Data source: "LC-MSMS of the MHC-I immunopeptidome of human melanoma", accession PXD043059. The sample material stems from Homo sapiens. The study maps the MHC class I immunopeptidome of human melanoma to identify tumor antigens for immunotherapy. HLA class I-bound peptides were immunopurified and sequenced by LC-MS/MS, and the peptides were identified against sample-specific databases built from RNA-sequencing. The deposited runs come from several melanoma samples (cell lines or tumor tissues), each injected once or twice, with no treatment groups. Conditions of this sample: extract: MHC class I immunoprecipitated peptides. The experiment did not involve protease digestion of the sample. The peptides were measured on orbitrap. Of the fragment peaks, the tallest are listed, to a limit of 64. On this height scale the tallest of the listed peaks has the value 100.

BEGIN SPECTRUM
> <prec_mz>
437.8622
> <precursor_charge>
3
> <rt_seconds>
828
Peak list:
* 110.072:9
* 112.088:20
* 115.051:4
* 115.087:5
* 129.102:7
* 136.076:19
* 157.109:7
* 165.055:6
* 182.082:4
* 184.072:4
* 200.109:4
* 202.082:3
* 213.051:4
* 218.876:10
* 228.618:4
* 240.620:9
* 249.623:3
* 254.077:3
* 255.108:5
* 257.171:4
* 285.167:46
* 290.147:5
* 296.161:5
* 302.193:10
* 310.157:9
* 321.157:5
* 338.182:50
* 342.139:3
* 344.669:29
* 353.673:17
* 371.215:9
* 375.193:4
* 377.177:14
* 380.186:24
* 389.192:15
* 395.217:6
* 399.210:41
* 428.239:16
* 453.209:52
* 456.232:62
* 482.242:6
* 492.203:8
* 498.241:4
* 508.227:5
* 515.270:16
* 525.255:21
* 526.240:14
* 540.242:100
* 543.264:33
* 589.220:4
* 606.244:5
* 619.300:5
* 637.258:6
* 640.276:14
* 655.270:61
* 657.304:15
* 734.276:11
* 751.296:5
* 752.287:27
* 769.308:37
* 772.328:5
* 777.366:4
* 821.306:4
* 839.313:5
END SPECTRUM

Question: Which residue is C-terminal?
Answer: That is tyrosine (Y).

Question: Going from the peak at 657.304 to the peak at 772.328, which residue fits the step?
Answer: With a residue mass of 115.027, aspartate (D) matches the gap of 115.024.

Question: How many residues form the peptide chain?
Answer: The peptide is 11 residues long.

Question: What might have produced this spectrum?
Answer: RQNGSNDSDRY
Est. probability: 99%

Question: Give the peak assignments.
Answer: 182.082 y1, 338.182 y2, 453.209 y3, 540.242 y4, 655.270 y5, 769.308 y6, 285.167 b2, 399.210 b3, 200.109 b3++, 456.232 b4, 228.618 b4++, 543.264 b5, 657.304 b6, 772.328 b7, 321.157 y2-NH3, 637.258 y5-H2O, 751.296 y6-H2O, 752.287 y6-NH3, 839.313 y7-NH3, 525.255 b5-H2O, 526.240 b5-NH3, 640.276 b6-NH3, 257.171 a2, 371.215 a3, 428.239 a4, 515.270 a5, 184.072 internal SN-H2O, 202.082 internal SN, 112.088 immonium R-NH3, 136.076 immonium Y